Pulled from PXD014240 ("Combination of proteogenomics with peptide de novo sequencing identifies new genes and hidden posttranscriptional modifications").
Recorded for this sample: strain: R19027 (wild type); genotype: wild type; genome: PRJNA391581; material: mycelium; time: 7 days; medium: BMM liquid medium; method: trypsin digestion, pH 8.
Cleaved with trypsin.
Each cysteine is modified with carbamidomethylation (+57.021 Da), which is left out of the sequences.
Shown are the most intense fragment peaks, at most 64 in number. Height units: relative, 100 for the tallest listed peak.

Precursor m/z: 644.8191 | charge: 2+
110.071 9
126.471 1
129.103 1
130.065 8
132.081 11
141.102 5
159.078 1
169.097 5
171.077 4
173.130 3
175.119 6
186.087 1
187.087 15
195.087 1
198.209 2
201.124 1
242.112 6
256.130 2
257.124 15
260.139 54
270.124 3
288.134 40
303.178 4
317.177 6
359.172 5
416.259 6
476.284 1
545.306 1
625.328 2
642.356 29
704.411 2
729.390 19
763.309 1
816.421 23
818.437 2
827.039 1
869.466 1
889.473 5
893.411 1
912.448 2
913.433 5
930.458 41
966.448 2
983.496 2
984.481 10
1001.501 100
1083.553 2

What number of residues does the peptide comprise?
Length: 11 residues.

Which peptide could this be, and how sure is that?
- TWANSSPEIQR (confidence 0.99)

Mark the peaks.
{"175.119": "y1", "186.087": "AN internal", "260.139": "a2", "270.124": "b2-H2O", "288.134": "b2", "303.178": "y2", "359.172": "b3", "416.259": "y3", "545.306": "y4", "625.328": "y5-NH3", "642.356": "y5", "729.390": "y6", "816.421": "y7", "912.448": "y8-H2O", "913.433": "y8-NH3", "930.458": "y8", "983.496": "y9-H2O", "984.481": "y9-NH3", "1001.501": "y9"}

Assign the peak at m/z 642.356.
It is y5 at m/z 642.356: the last 5 residues (PEIQR), charge 1+.

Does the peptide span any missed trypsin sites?
The peptide contains none.

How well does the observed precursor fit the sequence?
Theoretical m/z 644.8177; mass error +2.2 ppm.

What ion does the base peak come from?
m/z: 1001.501 | Ion: y9 | Description: the last 9 residues (ANSSPEIQR), charge 1+